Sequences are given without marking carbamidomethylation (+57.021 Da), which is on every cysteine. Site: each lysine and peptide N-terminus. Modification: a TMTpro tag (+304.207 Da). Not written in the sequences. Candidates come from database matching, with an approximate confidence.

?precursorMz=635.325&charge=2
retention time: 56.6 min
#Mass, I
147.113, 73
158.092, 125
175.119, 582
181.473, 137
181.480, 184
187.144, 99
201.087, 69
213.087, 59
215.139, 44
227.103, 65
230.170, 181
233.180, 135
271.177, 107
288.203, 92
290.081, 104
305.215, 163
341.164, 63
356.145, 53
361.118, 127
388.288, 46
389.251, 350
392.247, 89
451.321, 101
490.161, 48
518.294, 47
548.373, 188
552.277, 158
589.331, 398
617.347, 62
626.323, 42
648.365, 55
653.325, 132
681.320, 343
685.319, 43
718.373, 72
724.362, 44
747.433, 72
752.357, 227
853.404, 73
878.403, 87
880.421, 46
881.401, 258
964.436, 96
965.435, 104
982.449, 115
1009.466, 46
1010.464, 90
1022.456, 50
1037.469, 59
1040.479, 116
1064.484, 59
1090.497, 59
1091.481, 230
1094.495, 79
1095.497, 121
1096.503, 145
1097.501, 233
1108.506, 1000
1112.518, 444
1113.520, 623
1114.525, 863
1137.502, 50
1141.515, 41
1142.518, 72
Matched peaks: y1 at 175.119, y2 at 288.203, y3 at 389.251, y4 at 518.294, y5 at 589.331, y6 at 718.373, y7 at 878.403, b1 at 392.247, b2 at 552.277, b3 at 681.320, b4 at 752.357, b5 at 881.401, b6 at 982.449, y1-NH3 at 158.092, y2-NH3 at 271.177, b6-H2O at 964.436, a3 at 653.325, a4 at 724.362, a5 at 853.404, p-H2O++ at 626.323, CEA internal at 361.118, CEAE internal at 490.161, intact tag at 305.215, b6-H2O isotope at 965.435
Proposed sequence: SCEAETLR (confident, 99%)
Chemical formula: C45[13C]7H89N13[15N]2O19S
Matched intensity: 38%
Bonds covered: 7 of 7
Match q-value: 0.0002
Species: Mus musculus
Stretches of unproven order: none

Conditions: The study's record names Homo sapiens and Mus musculus. The digesting enzyme was trypsin. Note that the data were acquired on Orbitrap Eclipse with HCD fragmentation.